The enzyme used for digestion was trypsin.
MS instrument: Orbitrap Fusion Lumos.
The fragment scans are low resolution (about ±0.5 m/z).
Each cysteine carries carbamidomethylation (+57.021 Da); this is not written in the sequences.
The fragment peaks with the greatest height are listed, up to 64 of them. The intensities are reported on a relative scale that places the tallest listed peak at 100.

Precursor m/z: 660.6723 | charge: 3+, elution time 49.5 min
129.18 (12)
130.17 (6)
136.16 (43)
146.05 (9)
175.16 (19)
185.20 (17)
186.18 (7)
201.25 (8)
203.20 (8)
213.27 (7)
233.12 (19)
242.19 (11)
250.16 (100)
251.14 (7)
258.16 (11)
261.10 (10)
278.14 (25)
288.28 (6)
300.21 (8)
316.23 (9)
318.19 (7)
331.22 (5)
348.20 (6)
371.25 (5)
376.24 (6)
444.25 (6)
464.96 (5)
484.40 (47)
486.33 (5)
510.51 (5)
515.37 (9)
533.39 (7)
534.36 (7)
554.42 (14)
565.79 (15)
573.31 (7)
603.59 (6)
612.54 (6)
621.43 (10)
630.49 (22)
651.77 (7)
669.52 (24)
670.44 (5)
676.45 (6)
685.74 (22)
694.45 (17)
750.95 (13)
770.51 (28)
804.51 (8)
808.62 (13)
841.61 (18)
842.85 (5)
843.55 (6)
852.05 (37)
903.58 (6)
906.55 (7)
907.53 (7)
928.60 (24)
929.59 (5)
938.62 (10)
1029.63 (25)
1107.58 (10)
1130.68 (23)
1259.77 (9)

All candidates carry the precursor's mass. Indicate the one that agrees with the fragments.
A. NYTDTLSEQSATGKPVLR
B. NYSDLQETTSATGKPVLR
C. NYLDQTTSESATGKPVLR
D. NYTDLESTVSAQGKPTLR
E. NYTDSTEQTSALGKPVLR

The answer is B, NYSDLQETTSATGKPVLR.

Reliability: near certain
Matched peaks: 250.16 (a_2), 484.40 (y_4), 136.16 (imm(Y)), 852.05 (y_16++), 770.51 (y_7), 278.14 (b_2), 1029.63 (y_10), 669.52 (y_6), 928.60 (y_9), 1130.68 (y_11), 630.49 (y_12++), 175.16 (y_1), 841.61 (y_8), 694.45 (y_13++), 565.79 (y_11++), 808.62 (y_15++), 750.95 (y_14++), 261.10 (b_2-NH3), 621.43 (y_12-H2O++), 1259.77 (y_12), 515.37 (y_10++), 612.54 (y_5), 903.58 (b_17++), 348.20 (b_3-NH3), 288.28 (y_2), 464.96 (y_9++), 929.59 (y_9 M+1), 670.44 (y_6 M+1)